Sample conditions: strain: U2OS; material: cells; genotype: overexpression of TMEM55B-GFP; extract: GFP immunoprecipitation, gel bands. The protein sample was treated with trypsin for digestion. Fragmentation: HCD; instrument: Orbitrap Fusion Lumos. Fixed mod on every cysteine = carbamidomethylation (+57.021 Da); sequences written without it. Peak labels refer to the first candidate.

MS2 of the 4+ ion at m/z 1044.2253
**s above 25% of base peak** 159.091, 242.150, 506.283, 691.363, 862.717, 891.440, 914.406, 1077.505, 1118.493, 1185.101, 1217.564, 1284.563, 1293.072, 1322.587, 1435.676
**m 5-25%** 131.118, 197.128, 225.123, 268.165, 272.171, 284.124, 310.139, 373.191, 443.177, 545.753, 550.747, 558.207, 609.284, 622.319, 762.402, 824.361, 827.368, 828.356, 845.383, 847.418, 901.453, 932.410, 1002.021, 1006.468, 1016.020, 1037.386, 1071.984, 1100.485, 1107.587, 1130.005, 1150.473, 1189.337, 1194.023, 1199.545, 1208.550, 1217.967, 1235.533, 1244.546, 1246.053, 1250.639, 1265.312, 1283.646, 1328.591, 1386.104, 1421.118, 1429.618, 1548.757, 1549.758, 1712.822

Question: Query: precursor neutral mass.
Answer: Neutral mass = 4 × (m/z − 1.00728) = 4172.872 Da.

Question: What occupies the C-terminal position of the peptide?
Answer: P, proline.

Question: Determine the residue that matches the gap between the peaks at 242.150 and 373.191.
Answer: The interval measures 131.041 and matches methionine (M), residue mass 131.040.

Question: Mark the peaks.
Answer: y2 +RP 272.171; y4 +PH 506.283; y6 +GQ 691.363; y7 +A 762.402; y8 +E 891.440; y9 +D 1006.468; y10 +A 1077.505; y11 +M 1208.550; y12 +N 1322.587; y13 +L 1435.676; y14 +I 1548.757; y19(2+) 1071.984; y21(2+) +ED 1194.023; y22(2+) +T 1244.546; y23(2+) +P 1293.072; y24(2+) +A 1328.591; y25(2+) +D 1386.104; y26(2+) +S 1429.618; b2 +LQ 242.150; b3 +M 373.191; b8 845.383; b9 +S 932.410; b10 +W 1118.493; b11 +V 1217.564; y22-H2O(2+) 1235.533; y23-NH3(2+) 1284.563; y26-NH3(2+) 1421.118; b2-NH3 225.123; b8-H2O 827.368; b8-NH3 828.356; b9-H2O 914.406; b10-H2O 1100.485; b11-H2O 1199.545; internal DAP 284.124; internal PTED 443.177; internal PTEDD 558.207; immonium W 159.091; y14 13C 1549.758

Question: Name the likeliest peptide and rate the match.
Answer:
1. LQMTGANESWVVSDAPTEDDMANYILNMADEAGQPHRP | almost certain, 99%

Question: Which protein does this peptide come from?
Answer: RING finger protein 141 (RNF141, Q8WVD5), residues 193 to 230.